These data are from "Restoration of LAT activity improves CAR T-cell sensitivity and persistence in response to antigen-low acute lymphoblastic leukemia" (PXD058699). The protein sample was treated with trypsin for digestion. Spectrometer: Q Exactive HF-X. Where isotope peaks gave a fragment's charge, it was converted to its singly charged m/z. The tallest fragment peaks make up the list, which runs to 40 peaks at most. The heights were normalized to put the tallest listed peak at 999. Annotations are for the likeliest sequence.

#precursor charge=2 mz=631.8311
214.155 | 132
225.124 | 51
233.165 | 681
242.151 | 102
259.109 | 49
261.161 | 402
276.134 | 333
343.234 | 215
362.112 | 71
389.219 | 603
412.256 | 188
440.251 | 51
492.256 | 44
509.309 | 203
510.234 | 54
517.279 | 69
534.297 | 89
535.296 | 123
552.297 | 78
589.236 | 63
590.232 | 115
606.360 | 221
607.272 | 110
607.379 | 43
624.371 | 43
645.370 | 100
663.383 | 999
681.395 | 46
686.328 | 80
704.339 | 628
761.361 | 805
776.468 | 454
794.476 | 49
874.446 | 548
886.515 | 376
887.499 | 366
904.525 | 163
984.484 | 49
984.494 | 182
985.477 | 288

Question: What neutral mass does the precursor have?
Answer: It comes to 1261.648 Da, via (m/z − 1.00728) × 2.

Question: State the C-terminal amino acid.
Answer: Residue: lysine (K).

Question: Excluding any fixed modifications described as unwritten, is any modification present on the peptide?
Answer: Yes: phosphorylation on S8.

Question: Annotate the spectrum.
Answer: [(343.234, "y3 +PVK"), (510.234, "y4 +S[Phospho]"), (704.339, "y6 +PP"), (761.361, "y7 +G"), (874.446, "y8 +L"), (261.161, "b2 +LF"), (389.219, "b3 +Q"), (412.256, "y4-H3PO4"), (509.309, "y5-H3PO4"), (606.360, "y6-H3PO4"), (686.328, "y6-H2O"), (663.383, "y7-H3PO4"), (776.468, "y8-H3PO4"), (904.525, "y9-H3PO4"), (984.494, "y9-H2O"), (985.477, "y9-NH3"), (233.165, "a2"), (214.155, "int. QL-CO"), (242.151, "int. QL"), (276.134, "int. FQ"), (362.112, "int. PPS[Phospho]")]

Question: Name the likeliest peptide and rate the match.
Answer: LFQLGPPS[Phospho]PVK (almost certain, 99%)

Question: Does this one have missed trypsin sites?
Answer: It has none.

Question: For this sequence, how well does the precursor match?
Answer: theoretical_mz=631.8309; error=+0.4 ppm.

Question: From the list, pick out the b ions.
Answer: b2 and b3.